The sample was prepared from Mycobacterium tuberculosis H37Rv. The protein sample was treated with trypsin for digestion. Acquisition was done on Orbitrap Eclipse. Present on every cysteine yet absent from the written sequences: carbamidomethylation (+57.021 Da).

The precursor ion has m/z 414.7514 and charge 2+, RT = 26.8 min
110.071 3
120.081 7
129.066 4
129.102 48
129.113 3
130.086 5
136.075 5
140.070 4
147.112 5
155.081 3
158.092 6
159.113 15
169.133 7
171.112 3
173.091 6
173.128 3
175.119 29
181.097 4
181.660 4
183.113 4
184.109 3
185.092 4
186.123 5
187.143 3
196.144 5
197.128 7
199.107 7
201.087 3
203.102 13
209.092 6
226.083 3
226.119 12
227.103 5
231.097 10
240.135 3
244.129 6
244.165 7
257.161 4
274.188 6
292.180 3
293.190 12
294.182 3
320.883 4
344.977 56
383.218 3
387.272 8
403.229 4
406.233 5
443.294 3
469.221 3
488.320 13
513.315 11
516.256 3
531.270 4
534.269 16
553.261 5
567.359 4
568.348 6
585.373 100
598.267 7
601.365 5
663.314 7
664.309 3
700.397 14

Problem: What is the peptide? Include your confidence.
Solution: KDPTIVR
Match confidence: high

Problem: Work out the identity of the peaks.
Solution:
- y1, 175.12
- y2, 274.19
- y3, 387.27
- y4, 488.32
- y5, 585.37
- y5^2, 293.19
- y6, 700.40
- b2, 244.13
- y1-NH3, 158.09
- y2-NH3, 257.16
- y5-H2O, 567.36
- y5-NH3, 568.35
- b2-H2O, 226.12
- b2-NH3, 227.10
- precursor-NH3^2, 406.23
- Imm-R, 129.11